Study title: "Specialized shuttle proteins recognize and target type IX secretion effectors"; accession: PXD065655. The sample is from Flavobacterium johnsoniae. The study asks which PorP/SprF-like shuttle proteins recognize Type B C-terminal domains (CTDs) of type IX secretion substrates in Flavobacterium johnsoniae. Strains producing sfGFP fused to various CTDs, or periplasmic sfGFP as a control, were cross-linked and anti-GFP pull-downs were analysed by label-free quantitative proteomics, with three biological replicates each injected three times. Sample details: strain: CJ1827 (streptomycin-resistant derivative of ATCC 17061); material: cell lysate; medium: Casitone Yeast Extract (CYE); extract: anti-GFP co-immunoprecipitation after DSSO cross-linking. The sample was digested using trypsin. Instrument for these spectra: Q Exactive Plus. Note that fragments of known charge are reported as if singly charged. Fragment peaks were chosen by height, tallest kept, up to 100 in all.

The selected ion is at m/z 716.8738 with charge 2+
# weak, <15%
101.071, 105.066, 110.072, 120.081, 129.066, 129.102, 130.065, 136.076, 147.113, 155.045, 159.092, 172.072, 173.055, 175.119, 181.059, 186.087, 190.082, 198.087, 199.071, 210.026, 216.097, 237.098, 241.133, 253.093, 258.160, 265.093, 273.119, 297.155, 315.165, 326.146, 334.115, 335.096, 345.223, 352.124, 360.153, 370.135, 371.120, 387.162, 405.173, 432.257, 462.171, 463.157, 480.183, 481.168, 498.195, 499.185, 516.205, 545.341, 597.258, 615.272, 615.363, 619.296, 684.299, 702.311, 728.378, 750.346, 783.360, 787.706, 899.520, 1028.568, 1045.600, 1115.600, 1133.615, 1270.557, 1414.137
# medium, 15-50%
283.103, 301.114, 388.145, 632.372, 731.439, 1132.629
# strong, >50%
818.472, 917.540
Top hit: (+27.99)-SGQSQVSVSLSGIR - 60% / S(+27.99)GQSQVSVSLSGIR - 30%
Same sequence; the site is what is uncertain.
Protein: Polysaccharide export protein (Fjoh_0353, A5FN31)
Protein positions: 221-234
Protein's organism: Flavobacterium johnsoniae
Peaks accounted for for the leading candidate: y1 = 175.119, y3 = 345.223, y4 = 432.257, y5 = 545.341, y6 = 632.372, y7 = 731.439, y8 = 818.472, y9 = 917.540, y10 = 1045.600, y11 = 1132.629, b2 = 173.055, b3 = 301.114, b4 = 388.145, b5 = 516.205, b6 = 615.272, b7 = 702.311, y10-17 = 1028.568, y11-17 = 1115.600, b2-18 = 155.045, b3-18 = 283.103, b4-18 = 370.135, b4-17 = 371.120, b5-18 = 498.195, b6-18 = 597.258, b7-18 = 684.299, b8-18 = 783.360, a3 = 273.119, a4 = 360.153, int. GQ = 186.087, int. QS-18 = 198.087, int. QS = 216.097, int. SQV-18 = 297.155, int. SQV = 315.165, imm(Q) = 101.071